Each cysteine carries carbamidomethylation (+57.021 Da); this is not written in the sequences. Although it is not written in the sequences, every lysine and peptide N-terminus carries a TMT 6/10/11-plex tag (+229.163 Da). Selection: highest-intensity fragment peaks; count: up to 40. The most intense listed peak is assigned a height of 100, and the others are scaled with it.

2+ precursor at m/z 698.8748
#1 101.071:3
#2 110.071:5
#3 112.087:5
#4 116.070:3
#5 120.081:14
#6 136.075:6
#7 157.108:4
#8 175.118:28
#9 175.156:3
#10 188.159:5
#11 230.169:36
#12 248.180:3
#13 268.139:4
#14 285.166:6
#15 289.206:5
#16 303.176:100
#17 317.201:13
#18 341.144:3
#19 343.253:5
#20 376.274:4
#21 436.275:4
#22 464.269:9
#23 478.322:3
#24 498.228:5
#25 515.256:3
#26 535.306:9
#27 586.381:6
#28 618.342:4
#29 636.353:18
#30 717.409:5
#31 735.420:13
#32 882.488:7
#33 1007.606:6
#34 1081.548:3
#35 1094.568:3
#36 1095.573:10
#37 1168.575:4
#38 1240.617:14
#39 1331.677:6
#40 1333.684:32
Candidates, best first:
#1 SFATVFPDQR [0.99]
Modifications: only the fixed ones; Molecular formula: C61[13C]4H98N15[15N]O18; Precursor mass error: +0.1 ppm; Matched intensity: 71%; Backbone bonds with an ion: 8 of 9; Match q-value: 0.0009; Protein match: 18 kDa Sin3-associated polypeptide (NEMVEDRAFT_v1g226633, A7RY60); Protein positions: 84-93; Taxon: Nematostella vectensis; Measured neutral mass: 1395.735 Da; Order taken from the database: P7-D8
Marked peaks: imm. Q (101.071), imm. R-17 (112.087), imm. F (120.081), y1-18 (157.108), y1 (175.118), intact tag (230.169), y2-18 (285.166), a1 (289.206), y2 (303.176), b1 (317.201), internal-PDQ (341.144), a2 (436.275), b2 (464.269), y4-17 (498.228), y4 (515.256), b3 (535.306), b4-18 (618.342), b4 (636.353), b5-18 (717.409), b5 (735.420), b6 (882.488), b8 (1094.568)

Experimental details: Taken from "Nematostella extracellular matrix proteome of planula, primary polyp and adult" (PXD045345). Species of origin: Nematostella vectensis. Protein cleavage by trypsin. The mass spectrometer was Q Exactive.